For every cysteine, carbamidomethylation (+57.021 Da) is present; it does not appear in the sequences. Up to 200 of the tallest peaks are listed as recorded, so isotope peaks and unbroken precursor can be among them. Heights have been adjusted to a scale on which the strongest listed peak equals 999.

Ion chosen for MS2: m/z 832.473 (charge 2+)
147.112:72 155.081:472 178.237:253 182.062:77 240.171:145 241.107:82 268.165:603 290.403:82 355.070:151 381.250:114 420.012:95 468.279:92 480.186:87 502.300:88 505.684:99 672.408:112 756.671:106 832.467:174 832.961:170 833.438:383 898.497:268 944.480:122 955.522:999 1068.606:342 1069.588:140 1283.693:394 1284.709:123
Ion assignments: 147.112 [y1+ +K], 502.300 [y4+ +NQL], 672.408 [y6+ +GL], 898.497 [y8+ +PE], 955.522 [y9+ +G], 1068.606 [y10+ +L], 1283.693 [y12+ +SQ], 155.081 [b2+ +PG], 268.165 [b3+ +I], 381.250 [b4+ +L], 468.279 [b5+ +S], 240.171 [a3+], 832.467 [precursor++]
Best match: PGILSQLGPEGLNQLK
Confidence: 0.99
Formula: C74H126N20O23; Intensity explained: 66%; Cleavages seen: 10 of 15; Precursor neutral mass: 1662.931 Da; Termini: one end was not made by the enzyme; Order taken from the database: P1-G2, P9-E10, G11-L12, N13-L15

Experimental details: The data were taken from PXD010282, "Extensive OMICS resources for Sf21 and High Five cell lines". Organisms in this study: Spodoptera frugiperda and Trichoplusia ni. Protease: trypsin. Peaks come from MaxQuant's processed lists, in which most multiply charged fragments are given as 1+.